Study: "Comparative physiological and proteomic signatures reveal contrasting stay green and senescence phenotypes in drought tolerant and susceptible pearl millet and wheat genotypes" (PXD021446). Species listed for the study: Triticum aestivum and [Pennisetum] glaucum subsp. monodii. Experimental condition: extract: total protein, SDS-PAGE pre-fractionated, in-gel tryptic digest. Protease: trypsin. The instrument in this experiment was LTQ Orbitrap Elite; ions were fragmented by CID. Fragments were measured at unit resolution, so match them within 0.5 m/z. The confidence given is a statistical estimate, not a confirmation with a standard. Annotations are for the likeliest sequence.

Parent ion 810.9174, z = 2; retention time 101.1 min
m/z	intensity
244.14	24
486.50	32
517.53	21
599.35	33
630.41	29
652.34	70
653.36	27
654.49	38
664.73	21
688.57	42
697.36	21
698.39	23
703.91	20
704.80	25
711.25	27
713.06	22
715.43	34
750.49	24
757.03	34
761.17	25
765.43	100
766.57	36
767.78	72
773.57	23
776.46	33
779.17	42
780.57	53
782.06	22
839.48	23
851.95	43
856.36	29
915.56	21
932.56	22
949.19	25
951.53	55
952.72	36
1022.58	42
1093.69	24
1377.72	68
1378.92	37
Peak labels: 765.43 y7; 652.34 y6; 1377.72 b14; 951.53 y9; 1022.58 y10; 766.57 y7 M+1; 952.72 y9 M+1; 599.35 b6; 856.36 b9; 653.36 y6 M+1; 244.14 y2; 839.48 b9-NH3
Peptide call: AADLDIASVLGM(+15.99)GFPK
Assignment confidence: 0.90
Chemical formula: C72H117N17O23S
Calculated monoisotopic mass: 1619.8229 Da
Precursor error: -1.6 ppm
Share of listed intensity explained: 39%
Residues the ladder does not order: A1-I6, S8-V9, G11-F14, P15-K16